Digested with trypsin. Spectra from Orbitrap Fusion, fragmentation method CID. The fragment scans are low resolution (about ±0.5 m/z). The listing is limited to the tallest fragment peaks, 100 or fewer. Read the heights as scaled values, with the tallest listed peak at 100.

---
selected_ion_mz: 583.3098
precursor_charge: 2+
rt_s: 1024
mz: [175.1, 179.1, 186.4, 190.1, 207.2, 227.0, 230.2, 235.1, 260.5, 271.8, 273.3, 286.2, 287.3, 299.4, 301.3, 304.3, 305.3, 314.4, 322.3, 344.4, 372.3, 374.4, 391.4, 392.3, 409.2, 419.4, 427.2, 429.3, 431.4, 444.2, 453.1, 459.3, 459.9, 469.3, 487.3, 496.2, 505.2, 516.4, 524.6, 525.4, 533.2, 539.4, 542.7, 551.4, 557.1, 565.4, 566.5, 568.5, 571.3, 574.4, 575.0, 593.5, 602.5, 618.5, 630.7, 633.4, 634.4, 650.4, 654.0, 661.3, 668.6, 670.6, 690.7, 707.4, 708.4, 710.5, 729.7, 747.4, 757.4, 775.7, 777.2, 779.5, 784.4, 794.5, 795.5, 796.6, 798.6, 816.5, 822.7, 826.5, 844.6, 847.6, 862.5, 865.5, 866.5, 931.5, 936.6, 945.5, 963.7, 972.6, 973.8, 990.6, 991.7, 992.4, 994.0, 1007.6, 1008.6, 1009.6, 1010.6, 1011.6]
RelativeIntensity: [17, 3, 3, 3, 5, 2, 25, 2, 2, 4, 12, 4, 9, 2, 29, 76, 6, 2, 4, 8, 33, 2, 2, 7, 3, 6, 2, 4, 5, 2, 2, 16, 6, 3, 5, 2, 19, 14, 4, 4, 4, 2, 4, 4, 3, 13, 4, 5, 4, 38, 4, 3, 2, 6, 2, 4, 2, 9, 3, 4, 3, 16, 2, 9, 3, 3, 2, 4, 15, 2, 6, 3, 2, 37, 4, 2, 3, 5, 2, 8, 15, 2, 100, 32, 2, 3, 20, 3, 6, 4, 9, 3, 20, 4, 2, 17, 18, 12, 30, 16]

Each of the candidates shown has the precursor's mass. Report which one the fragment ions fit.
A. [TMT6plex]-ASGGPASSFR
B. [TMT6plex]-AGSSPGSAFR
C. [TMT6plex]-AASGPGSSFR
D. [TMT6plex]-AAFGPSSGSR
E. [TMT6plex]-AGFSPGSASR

Option C, [TMT6plex]-AASGPGSSFR. Matches (b and y ions) = 10 for A, 7 for B, 16 for C, 7 for D and 8 for E.

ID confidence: very strong
Fragment matches:
- 175.1: y1
- 273.3: a1
- 301.3: b1
- 304.3: y2-H2O
- 322.3: y2
- 344.4: a2
- 372.3: b2
- 391.4: y3-H2O
- 392.3: y3-NH3
- 431.4: a3
- 459.3: b3
- 516.4: b4
- 574.4: prec-H2O++
- 650.4: y6
- 707.4: y7
- 708.4: y7 iso1
- 757.4: b7
- 794.5: y8
- 795.5: y8 iso1
- 816.5: a8
- 826.5: b8-H2O
- 844.6: b8
- 865.5: y9
- 866.5: y9 iso1
- 991.7: b9